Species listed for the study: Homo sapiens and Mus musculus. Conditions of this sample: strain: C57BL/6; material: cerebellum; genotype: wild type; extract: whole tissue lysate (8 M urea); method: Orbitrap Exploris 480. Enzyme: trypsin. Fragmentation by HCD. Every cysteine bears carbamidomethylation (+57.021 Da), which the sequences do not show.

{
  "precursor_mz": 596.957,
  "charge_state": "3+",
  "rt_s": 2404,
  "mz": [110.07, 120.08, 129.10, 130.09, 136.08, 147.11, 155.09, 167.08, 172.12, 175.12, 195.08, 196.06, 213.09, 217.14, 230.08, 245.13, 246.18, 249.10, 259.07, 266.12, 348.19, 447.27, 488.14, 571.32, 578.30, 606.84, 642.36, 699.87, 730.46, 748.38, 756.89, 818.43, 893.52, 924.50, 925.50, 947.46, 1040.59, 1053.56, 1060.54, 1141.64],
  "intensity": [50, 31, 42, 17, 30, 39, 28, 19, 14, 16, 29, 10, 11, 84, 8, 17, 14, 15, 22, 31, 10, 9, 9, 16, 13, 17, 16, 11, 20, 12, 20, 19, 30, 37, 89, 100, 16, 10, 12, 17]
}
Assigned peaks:
* 147.11 = y1
* 730.46 = y6
* 893.52 = y7
* 447.27 = y7++
* 1040.59 = y8
* 1141.64 = y9
* 571.32 = y9++
* 606.84 = y10++
* 642.36 = y11++
* 699.87 = y12++
* 756.89 = y13++
* 129.10 = y1-H2O
* 130.09 = y1-NH3
* 748.38 = y13-NH3++
* 213.09 = b2-CH4SO
* 259.07 = b2-H2O
* 488.14 = b4-H2O
* 120.08 = imm F
* 136.08 = imm Y
Sequence: EM(+15.99)NDAATFYTNRVLK [0.99]
Mods: oxidation on M2
Intensity explained: 38%
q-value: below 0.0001
Precursor neutral mass: 1787.849 Da
Order not shown by the fragments: E1-M2, T10-L14